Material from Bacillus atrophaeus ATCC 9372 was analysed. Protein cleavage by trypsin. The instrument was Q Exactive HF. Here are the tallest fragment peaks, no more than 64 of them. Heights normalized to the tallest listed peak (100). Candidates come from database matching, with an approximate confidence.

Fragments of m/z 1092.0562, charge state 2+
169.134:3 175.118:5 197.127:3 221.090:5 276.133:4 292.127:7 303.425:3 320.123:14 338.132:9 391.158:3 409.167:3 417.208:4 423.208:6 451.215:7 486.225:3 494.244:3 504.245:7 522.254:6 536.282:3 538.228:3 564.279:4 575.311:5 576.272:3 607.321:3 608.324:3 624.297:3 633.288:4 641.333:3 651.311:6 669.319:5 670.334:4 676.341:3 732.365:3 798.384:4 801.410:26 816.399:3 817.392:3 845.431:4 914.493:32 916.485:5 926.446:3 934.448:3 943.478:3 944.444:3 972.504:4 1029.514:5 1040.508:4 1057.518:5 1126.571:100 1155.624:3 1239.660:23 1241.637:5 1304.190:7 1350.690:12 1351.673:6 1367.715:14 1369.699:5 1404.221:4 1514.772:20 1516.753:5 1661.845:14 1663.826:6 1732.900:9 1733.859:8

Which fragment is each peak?
mz,ion
175.118,y1+ +R
575.311,y5+
801.410,y7+ +PE
914.493,y8+ +I
1029.514,y9+ +D
1126.571,y10+ +P
1239.660,y11+ +L
1367.715,y12+ +Q
1514.772,y13+ +F
1661.845,y14+ +F
1732.900,y15+ +A
338.132,b3+ +SSY
451.215,b4+ +I
522.254,b5+ +A
669.319,b6+ +F
816.399,b7+ +F
944.444,b8+ +Q
1057.518,b9+ +L
1350.690,y12-NH3+
320.123,b3-H2O+
504.245,b5-H2O+
651.311,b6-H2O+
798.384,b7-H2O+
926.446,b8-H2O+
1040.508,b9-NH3+
276.133,FQ internal
536.282,FFQL internal

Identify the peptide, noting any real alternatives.
SSYIAFFQLPDIPEASLER - confident

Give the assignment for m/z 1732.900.
At m/z 1732.900: y15+, corresponding to the last 15 residues (AFFQLPDIPEASLER), charge 1+.

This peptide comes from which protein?
Hydrolase (BATR1942_01860, A0ABN3Z783), residues 148 to 166.

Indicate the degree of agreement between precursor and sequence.
By calculation the m/z is 1092.0546, which means an error of +1.5 ppm.